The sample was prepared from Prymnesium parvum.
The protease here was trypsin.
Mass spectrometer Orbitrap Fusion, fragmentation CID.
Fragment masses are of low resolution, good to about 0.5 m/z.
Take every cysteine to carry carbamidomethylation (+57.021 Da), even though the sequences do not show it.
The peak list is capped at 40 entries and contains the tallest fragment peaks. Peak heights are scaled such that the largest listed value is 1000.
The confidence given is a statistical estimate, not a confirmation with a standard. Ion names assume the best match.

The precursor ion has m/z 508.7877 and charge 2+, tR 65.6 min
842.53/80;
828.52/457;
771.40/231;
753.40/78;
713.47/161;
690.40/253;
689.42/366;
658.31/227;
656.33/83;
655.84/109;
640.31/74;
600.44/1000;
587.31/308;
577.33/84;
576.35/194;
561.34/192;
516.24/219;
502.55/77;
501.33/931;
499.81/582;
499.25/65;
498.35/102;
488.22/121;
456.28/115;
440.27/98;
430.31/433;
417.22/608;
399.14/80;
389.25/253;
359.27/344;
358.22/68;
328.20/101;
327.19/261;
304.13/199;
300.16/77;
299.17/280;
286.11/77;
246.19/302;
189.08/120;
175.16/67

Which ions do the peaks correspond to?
{"y6": 600.44, "y5": 501.33, "b4": 417.22, "p-H2O^2+": 499.81, "y8": 828.52, "y4": 430.31, "y3": 359.27, "b6": 587.31, "y2": 246.19, "a4": 389.25, "b8": 771.40, "b7": 658.31, "b5": 516.24, "b3": 304.13, "y7": 713.47, "b2": 189.08, "y9-H2O^2+": 456.28, "b5-H2O": 498.35, "b4-H2O": 399.14, "b9": 842.53, "b8-H2O": 753.40, "b3-H2O": 286.11, "b7-H2O": 640.31, "y1": 175.16}

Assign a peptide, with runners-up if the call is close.
STDIVAAIAR (0.99)

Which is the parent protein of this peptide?
NADH dehydrogenase [ubiquinone] flavoprotein 1, mitochondrial (AB1Y20_008439, A0AB34IT19), residues 358 to 367.